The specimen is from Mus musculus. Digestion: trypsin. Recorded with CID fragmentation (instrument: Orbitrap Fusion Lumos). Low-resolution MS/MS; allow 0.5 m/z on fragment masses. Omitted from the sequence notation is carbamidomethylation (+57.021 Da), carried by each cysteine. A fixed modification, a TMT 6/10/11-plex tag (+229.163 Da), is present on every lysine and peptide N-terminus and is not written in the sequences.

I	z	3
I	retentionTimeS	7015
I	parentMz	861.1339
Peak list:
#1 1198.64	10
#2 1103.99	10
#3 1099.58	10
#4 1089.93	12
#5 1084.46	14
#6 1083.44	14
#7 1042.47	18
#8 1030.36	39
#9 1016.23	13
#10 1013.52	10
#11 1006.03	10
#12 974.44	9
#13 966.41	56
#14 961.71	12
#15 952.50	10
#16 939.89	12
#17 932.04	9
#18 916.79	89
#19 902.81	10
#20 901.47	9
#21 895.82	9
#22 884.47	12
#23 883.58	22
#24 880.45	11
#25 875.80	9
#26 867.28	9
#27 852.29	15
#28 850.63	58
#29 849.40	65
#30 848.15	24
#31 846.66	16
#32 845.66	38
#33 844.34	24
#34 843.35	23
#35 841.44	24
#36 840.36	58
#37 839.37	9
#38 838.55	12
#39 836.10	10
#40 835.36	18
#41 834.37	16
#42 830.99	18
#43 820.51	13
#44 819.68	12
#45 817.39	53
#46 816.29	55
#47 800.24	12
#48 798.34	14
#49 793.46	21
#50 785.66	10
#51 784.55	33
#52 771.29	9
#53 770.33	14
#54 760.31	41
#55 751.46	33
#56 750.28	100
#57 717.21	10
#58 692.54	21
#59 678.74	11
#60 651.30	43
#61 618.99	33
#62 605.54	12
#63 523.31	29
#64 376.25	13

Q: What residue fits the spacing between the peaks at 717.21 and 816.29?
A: Measured gap 99.08 versus residue mass 99.07: a match to valine (V).

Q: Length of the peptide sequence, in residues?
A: Peptide length = 18 residues.

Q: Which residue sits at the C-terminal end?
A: K (lysine).

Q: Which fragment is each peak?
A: 750.28 -> y4 | 916.79 -> b14^2 | 849.40 -> y5 | 966.41 -> b15^2 | 816.29 -> b5 | 651.30 -> y3 | 1030.36 -> b16^2 | 751.46 -> y4 13C | 784.55 -> b12-H2O^2 | 618.99 -> b9^2 | 523.31 -> y2 | 883.58 -> y13^2 | 793.46 -> b12^2 | 692.54 -> b10^2 | 1042.47 -> b7 | 798.34 -> b5-H2O | 770.33 -> y11^2 | 1083.44 -> y7 | 376.25 -> y1 | 1198.64 -> y8 | 717.21 -> b4 | 1099.58 -> b8 | 867.28 -> b13^2

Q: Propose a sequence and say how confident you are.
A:
  LSWTVPEGHFDSFVVQFK	99%